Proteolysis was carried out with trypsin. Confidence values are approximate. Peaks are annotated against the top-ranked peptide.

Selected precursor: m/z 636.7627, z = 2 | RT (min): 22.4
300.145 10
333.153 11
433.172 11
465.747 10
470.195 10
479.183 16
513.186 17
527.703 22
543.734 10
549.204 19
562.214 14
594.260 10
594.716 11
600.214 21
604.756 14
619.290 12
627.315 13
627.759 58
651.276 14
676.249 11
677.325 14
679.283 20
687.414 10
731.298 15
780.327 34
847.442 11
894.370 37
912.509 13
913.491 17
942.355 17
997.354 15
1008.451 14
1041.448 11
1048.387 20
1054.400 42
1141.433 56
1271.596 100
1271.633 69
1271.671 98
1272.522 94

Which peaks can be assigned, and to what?
* 527.703 = b10++
* 562.214 = b11-H2O++
* 594.260 = y6
* 627.759 = prec-H2O++
* 679.283 = b6
* 780.327 = b7
* 894.370 = y8
* 1041.448 = y9
* 1054.400 = b10
* 1141.433 = b11
* 1272.522 = prec

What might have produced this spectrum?
* SGSFYHTC(cam)GGSL (confidence 99%)

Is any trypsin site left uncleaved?
None.

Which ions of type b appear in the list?
b6, b7, b10 and b11.

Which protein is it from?
Chymotrypsin-like elastase family member 3A (CELA3A, P09093, Homo sapiens), residues 51 to 62; number of other genes with the same peptide: 1.